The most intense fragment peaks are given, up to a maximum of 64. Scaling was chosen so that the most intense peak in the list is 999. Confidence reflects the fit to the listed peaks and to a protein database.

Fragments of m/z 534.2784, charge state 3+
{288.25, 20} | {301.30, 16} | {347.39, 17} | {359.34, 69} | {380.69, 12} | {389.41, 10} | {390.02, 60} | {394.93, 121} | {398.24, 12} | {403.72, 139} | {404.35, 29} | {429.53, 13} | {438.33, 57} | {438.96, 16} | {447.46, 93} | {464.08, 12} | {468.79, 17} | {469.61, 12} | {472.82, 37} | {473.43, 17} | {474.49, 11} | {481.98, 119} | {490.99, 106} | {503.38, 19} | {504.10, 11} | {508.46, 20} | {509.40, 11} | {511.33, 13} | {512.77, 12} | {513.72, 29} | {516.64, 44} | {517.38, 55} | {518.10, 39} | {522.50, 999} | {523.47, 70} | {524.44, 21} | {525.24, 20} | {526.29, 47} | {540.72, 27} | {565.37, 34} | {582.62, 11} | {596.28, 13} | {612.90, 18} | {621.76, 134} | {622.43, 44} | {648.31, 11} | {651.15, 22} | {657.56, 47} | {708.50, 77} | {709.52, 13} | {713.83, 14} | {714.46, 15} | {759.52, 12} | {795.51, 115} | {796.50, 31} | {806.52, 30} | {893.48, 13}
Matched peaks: 522.50 -> y4, 403.72 -> b7++, 621.76 -> b11++, 394.93 -> b7-H2O++, 481.98 -> b9-H2O++, 795.51 -> y7, 490.99 -> b9++, 447.46 -> b8++, 708.50 -> y6, 523.47 -> y4 13C, 359.34 -> y3, 438.33 -> b3, 657.56 -> b12++, 796.50 -> y7 13C, 806.52 -> b7, 651.15 -> y12++, 709.52 -> y6 13C
Call: YHHTGPISSVYAIR
Confidence: secure, 99%
Alternative assignments: none in contention
PTMs: none | Precursor error: -1.5 ppm | Cleavages seen: 8 of 13 | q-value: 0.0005 | Measured neutral mass: 1599.813 Da | Stretches of unproven order: Y1-H2, T4-I7, I13-R14

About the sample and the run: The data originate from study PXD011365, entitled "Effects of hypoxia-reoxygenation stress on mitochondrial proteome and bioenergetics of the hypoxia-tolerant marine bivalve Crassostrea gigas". Organism of origin: Magallana gigas. Digestion enzyme: trypsin. Tandem mass spectra were obtained by CID. Fragments were measured at unit resolution, so match them within 0.5 m/z.